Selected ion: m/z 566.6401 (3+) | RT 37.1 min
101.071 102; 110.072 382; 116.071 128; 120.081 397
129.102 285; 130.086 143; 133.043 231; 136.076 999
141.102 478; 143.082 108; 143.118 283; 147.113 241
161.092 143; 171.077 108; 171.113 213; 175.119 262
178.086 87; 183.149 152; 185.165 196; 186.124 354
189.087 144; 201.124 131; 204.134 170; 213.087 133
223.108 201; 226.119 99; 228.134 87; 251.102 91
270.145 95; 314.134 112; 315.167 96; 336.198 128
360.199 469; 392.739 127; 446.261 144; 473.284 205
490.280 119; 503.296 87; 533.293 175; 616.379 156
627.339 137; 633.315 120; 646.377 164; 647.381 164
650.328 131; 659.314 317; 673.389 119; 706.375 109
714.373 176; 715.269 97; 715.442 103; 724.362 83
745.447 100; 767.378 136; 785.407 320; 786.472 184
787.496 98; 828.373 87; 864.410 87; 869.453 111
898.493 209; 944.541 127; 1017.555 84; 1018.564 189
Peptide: [Carbamidomethyl]-KTPDTSLLASHMLAR
ID confidence: about even
Other candidates: K[Carbamidomethyl]TPDTSLLASHMLAR - about even
Organism: Mus musculus
Fragment matches for the first candidate:
101.071 102 ?; 110.072 382 imm. H; 116.071 128 ?; 120.081 397 ?
129.102 285 ?; 130.086 143 ?; 133.043 231 ?; 136.076 999 ?
141.102 478 ?; 143.082 108 ?; 143.118 283 ?; 147.113 241 ?
161.092 143 ?; 171.077 108 ?; 171.113 213 ?; 175.119 262 y(1)
178.086 87 ?; 183.149 152 ?; 185.165 196 ?; 186.124 354 b(1)
189.087 144 ?; 201.124 131 ?; 204.134 170 ?; 213.087 133 ?
223.108 201 ?; 226.119 99 ?; 228.134 87 ?; 251.102 91 ?
270.145 95 b(2)-NH3; 314.134 112 ?; 315.167 96 ?; 336.198 128 ?
360.199 469 ?; 392.739 127 ?; 446.261 144 ?; 473.284 205 ?
490.280 119 y(4); 503.296 87 ?; 533.293 175 ?; 616.379 156 ?
627.339 137 y(5); 633.315 120 ?; 646.377 164 ?; 647.381 164 ?
650.328 131 ?; 659.314 317 ?; 673.389 119 ?; 706.375 109 y(13)^2+
714.373 176 y(6); 715.269 97 ?; 715.442 103 ?; 724.362 83 ?
745.447 100 ?; 767.378 136 ?; 785.407 320 y(7); 786.472 184 ?
787.496 98 ?; 828.373 87 ?; 864.410 87 ?; 869.453 111 ?
898.493 209 y(8); 944.541 127 ?; 1017.555 84 ?; 1018.564 189 ?

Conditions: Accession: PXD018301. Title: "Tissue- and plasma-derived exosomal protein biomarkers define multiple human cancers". Species in the dataset: Homo sapiens and Mus musculus. The sample was digested using trypsin. The method of fragmentation was HCD.